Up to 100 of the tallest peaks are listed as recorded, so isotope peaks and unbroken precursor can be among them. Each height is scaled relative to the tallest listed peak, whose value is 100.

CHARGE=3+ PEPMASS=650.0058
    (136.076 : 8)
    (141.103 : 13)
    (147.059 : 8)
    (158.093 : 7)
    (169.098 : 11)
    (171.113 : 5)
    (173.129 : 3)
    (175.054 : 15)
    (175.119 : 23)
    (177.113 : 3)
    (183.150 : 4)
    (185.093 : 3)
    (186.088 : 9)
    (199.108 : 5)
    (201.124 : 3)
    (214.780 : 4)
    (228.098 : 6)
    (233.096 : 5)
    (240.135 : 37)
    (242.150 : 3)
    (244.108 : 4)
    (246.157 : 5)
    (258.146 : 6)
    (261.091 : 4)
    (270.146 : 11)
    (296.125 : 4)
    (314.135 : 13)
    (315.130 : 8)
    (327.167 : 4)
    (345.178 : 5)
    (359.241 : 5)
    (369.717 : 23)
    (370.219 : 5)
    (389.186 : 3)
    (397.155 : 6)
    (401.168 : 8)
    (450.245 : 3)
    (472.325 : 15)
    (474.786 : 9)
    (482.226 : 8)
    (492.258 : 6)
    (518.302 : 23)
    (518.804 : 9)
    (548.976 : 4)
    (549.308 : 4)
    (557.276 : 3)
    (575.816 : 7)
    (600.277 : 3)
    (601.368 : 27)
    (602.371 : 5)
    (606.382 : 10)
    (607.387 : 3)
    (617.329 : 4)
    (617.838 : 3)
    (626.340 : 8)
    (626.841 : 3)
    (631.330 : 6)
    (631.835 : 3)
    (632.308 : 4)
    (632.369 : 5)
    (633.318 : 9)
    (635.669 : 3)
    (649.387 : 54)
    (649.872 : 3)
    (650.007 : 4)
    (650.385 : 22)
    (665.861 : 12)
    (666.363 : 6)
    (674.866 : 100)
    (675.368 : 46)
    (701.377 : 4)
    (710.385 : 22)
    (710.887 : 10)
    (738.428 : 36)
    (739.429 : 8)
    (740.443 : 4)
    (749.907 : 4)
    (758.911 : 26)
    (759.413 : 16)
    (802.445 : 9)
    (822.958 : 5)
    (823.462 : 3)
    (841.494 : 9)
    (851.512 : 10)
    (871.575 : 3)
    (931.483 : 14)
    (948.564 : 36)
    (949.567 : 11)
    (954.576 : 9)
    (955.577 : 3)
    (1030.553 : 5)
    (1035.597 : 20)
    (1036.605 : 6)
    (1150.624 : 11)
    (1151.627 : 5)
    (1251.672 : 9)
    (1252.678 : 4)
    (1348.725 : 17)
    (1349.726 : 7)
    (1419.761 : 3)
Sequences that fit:
1. [Carbamyl]-MEKPAPTDSPIHELLAR - 85%
Elemental formula: C84H138N24O27S
Precursor mass error: +3.7 ppm
Explained intensity: 74%
Cleavages seen: 16 of 16
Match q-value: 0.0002
Organism: Candidatus Nitrospira
Observed mass: 1946.996 Da
Order taken from the database: none
Peak assignments:
674.866  y12²⁺
675.368  y12²⁺ iso1
240.135  int. EK-H2O
738.428  y6
948.564  y8
601.368  y5
758.911  y14²⁺
518.302  y9²⁺
175.119  y1
369.717  y6²⁺
710.385  y13²⁺
1035.597  y9
1348.725  y12
759.413  y14²⁺ iso1
175.054  b1
472.325  y4
314.135  int. PTD
141.103  int. PA-CO
665.861  y12-H2O²⁺
169.098  int. PA
270.146  int. APT
1150.624  y10
949.567  y8 iso1
710.887  y13²⁺ iso1
851.512  y7
1251.672  y11
474.786  y8²⁺
518.804  y9²⁺ iso1
147.059  a1
626.340  y11²⁺
482.226  int. PAPTD
739.429  y6 iso1
401.168  int. PTDS
1349.726  y12 iso1
575.816  y10²⁺
158.093  y1-NH3
666.363  y12-H2O²⁺ iso1
1036.605  y9 iso1
258.146  int. EK
359.241  y3
171.113  int. PT-CO
370.219  y6²⁺ iso1
822.958  y15²⁺
246.157  y2
199.108  int. PT
1151.627  y10 iso1
602.371  y5 iso1
548.976  y15³⁺
749.907  y14-H2O²⁺
296.125  int. PTD-H2O
650.007  precursor³⁺
549.308  y15³⁺ iso1
701.377  y13-H2O²⁺
1252.678  y11 iso1
617.329  y11-H2O²⁺
185.093  int. SP
823.462  y15²⁺ iso1
1419.761  y13
600.277  b5
626.841  y11²⁺ iso1

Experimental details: The biological material was derived from Candidatus Nitrospira inopinata. Proteomics of the comammox bacterium Nitrospira inopinata grown on guanidine or ammonium as sole substrate. The design compares protein expression between the two substrate treatments, with replicate cultures. The digestion used trypsin. The peptide ions were fragmented by HCD; the mass spectrometer was Q Exactive HF.